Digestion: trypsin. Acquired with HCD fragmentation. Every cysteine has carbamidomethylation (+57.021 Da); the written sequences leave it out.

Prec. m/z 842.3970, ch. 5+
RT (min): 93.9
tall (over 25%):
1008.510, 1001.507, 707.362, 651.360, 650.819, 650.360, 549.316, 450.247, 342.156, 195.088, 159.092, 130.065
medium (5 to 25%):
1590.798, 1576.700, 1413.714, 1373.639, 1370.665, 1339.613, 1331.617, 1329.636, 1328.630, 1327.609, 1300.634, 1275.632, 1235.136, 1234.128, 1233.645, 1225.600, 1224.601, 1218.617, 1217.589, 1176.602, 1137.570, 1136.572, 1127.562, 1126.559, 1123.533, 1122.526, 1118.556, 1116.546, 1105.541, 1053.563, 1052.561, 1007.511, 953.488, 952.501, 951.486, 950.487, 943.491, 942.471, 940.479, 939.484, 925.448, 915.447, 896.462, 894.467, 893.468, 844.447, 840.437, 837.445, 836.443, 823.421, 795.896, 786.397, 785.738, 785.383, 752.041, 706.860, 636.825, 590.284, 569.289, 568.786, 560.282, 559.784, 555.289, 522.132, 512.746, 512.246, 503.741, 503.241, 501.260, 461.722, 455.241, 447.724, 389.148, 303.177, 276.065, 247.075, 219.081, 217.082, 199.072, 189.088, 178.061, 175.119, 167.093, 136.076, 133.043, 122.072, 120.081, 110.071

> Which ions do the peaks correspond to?
175.119 = y_1+ +R, 303.177 = y_2+ +Q, 450.247 = y_3+ +F, 549.316 = y_4+ +V, 650.360 = y_5+ +T, 836.443 = y_6+ +W, 893.468 = y_7+ +G, 950.487 = y_8+ +G, 1007.511 = y_9+ +G, 1122.526 = y_10+ +D, 195.088 = b_2+ +GH, 342.156 = b_3+ +F, 455.241 = b_4+ +L, 785.383 = b_7+ +SGW, 461.722 = b_8++ +H, 512.246 = b_9++ +T, 1136.572 = b_10+ +I, 568.786 = b_10++, 706.860 = b_12++ +YL, 1126.559 = b_19++, 503.241 = b_9-H2O++, 1118.556 = b_10-H2O+, 559.784 = b_10-H2O++, 167.093 = a_2+, 389.148 = internal-LCD, 522.132 = internal-CDMD, 110.071 = Imm-H, 120.081 = Imm-F, 133.043 = Imm-C(cam), 136.076 = Imm-Y, 159.092 = Imm-W, 707.362 = b_12++ M+1, 1123.533 = y_10+ M+1

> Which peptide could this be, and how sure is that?
#1 GHFLSGWHTIYLPDCRPLTVLCDMDTDGGGWTVFQR	99%